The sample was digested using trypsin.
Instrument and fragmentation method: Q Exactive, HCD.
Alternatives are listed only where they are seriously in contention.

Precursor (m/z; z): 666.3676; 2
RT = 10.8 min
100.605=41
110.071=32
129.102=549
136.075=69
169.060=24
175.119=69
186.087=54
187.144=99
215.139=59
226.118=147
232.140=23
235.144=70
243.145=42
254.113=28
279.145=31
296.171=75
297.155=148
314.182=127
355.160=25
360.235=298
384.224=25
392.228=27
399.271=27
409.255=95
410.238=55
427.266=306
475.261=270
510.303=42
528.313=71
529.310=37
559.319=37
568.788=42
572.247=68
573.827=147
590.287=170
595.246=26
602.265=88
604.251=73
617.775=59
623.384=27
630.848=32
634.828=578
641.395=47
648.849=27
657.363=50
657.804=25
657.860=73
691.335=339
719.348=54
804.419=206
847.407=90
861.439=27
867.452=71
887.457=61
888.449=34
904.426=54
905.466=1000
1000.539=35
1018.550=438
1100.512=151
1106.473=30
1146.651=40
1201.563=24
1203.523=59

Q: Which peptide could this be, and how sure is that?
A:
1. ANKITITN(deam)DKGR, probability 99%

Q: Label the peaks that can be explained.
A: y1 (175.119), y2 (232.140), y3 (360.235), y4 (475.261), y5 (590.287), y6 (691.335), y7 (804.419), y8 (905.466), y9 (1018.550), y10 (1146.651), y10²⁺ (573.827), y11²⁺ (630.848), b2 (186.087), b3 (314.182), b4 (427.266), b5 (528.313), b6 (641.395), y8-H2O (887.457), y8-NH3 (888.449), y9-H2O (1000.539), b2-NH3 (169.060), b3-H2O (296.171), b3-NH3 (297.155), b4-H2O (409.255), b4-NH3 (410.238), b5-H2O (510.303), b6-H2O (623.384), a4 (399.271), p-H2O²⁺ (657.363), internal IT-CO (187.144), internal IT (215.139), internal NK (243.145), p-H2O²⁺ isotope (657.860)

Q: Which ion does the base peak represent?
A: The annotation at m/z 905.466 is y8, which stands for the last 8 residues (TITNDKGR), charge 1+.